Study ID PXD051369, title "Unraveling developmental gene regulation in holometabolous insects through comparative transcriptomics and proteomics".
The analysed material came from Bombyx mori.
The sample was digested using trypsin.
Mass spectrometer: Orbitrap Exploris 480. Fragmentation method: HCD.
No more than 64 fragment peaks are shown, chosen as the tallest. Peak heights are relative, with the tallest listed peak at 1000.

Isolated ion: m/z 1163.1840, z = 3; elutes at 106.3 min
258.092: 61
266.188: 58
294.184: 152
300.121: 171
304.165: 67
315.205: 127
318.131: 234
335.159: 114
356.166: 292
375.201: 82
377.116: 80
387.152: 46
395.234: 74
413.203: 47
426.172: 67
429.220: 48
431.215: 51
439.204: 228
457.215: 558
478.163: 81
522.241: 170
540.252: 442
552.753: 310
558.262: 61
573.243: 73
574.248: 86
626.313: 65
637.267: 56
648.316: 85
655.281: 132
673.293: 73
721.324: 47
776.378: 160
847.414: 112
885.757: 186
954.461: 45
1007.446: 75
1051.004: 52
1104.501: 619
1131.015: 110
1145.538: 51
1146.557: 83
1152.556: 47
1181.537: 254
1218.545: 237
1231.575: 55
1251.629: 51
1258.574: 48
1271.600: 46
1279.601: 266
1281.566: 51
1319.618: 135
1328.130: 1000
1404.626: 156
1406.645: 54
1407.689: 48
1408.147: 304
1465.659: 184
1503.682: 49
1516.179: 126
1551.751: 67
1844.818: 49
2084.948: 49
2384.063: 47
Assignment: C[Pyro-carbamidomethyl]VLTTDC[Carbamidomethyl]PPVTC[Carbamidomethyl]TRPNEVWNPC[Carbamidomethyl]AQC[Carbamidomethyl]LAER
Confidence: 70%
Other contenders: none
Observed mass: 3486.530 Da
Labelled peaks: 304.17 y2, 375.20 y3, 648.32 y5, 776.38 y6, 847.41 y7, 1007.45 y8, 1104.50 y9, 552.75 y9(2+), 1218.55 y10, 1404.63 y11, 1503.68 y12, 1051.00 y17(2+), 1131.02 y18(2+), 1181.54 y19(2+), 1279.60 y21(2+), 1328.13 y22(2+), 1408.15 y23(2+), 1465.66 y24(2+), 1516.18 y25(2+), 356.17 b3, 457.22 b4, 558.26 b5, 673.29 b6, 2384.06 b20, 1319.62 y22-NH3(2+), 439.20 b4-H2O, 540.25 b5-H2O, 655.28 b6-H2O, 429.22 a4, 258.09 int. C[Carbamidomethyl]P, 294.18 int. PPV, 300.12 int. TTD-H2O, 318.13 int. TTD, 377.12 int. TDC[Carbamidomethyl], 395.23 int. PPVT, 431.22 int. LTTD, 478.16 int. TTDC[Carbamidomethyl]